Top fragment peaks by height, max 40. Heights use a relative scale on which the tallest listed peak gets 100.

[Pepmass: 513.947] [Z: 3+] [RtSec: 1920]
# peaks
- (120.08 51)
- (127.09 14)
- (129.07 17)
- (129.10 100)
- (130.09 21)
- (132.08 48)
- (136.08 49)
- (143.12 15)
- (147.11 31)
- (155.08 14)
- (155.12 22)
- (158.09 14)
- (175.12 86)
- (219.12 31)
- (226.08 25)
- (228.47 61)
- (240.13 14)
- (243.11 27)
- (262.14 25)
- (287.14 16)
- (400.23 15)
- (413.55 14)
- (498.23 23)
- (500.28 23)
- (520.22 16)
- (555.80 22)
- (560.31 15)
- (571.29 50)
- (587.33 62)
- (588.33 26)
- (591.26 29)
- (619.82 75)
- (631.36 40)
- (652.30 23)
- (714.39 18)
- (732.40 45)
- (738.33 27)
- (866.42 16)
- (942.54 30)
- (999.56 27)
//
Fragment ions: y1+ at 175.12, y4+ at 560.31, y5+ at 631.36, y6+ at 732.40, y8+ at 942.54, y9+ at 999.56, y9++ at 500.28, b2+ at 243.11, y1-NH3+ at 158.09, y6-H2O+ at 714.39, y10-NH3++ at 555.80, b2-NH3+ at 226.08
Peptide candidates:
  NQGLQGPLTAEQKR (99%)
Elemental formula: C64H110N22O22
Calculated mass: 1538.8165 Da
Matched intensity: 29%
Bonds covered: 7 of 13
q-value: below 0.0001
Measured neutral mass: 1538.819 Da
Order not shown by the fragments: N1-Q2, G3-Q5, P7-L8, E11-K13

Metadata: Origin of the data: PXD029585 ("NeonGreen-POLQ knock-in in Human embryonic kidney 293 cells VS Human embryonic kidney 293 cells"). The sample is from Homo sapiens. Experimental condition: strain: HEK-293T; material: nuclear extract; extract: mNeonGreen-Trap immunoprecipitation. Protease for the digest: trypsin. The measurements used Orbitrap Exploris 480 as the mass spectrometer and HCD for fragmentation.